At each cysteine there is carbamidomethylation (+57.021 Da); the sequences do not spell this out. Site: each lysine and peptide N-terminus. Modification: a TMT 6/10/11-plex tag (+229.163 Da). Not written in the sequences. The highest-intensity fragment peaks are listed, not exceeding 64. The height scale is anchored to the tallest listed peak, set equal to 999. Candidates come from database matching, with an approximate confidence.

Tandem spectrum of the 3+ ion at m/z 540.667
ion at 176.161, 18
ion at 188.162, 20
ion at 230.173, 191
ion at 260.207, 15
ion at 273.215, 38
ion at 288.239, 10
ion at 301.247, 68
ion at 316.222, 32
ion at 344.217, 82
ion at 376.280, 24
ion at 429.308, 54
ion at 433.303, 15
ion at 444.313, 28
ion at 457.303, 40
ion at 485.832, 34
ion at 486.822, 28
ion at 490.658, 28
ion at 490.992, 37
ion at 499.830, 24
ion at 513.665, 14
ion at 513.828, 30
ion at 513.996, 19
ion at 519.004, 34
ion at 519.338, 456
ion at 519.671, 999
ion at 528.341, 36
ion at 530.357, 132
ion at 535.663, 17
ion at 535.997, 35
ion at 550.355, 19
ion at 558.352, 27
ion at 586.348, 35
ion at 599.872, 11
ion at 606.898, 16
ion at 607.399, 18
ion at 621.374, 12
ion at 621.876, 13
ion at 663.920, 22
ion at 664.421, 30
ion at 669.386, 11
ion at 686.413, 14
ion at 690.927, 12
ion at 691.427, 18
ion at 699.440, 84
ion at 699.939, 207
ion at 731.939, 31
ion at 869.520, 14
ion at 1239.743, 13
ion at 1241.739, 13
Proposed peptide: NIEM[Oxidation]KPGK
Estimated confidence: 90%
PTMs: oxidation on M4; Formula: C63[13C]12H129N14[15N]3O19S; Calculated mass: 1618.9685 Da; Explained intensity: 35%; Protein match: Large ribosomal subunit protein uL2 (rplB, B8G1W9); Position in protein: 143-150; Species: Desulfitobacterium hafniense; Observed mass: 1618.979 Da
Ion assignments:
m/z 376.280: y1
m/z 433.303: y2
m/z 530.357: y3
m/z 444.313: y4^2
m/z 344.217: b1
m/z 457.303: b2
m/z 586.348: b3
m/z 669.386: b4-CH4SO
m/z 316.222: a1
m/z 429.308: a2
m/z 558.352: a3
m/z 519.338: precursor-CH4SO^3
m/z 230.173: whole tag

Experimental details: The sample was prepared from Desulfitobacterium hafniense DCB-2. The sample: strain: DCB-2; material: cells; extract: OFF-Gel peptide fraction; fraction: 11. Digestion protease: trypsin. Which instrument and fragmentation? Orbitrap Fusion Lumos and HCD.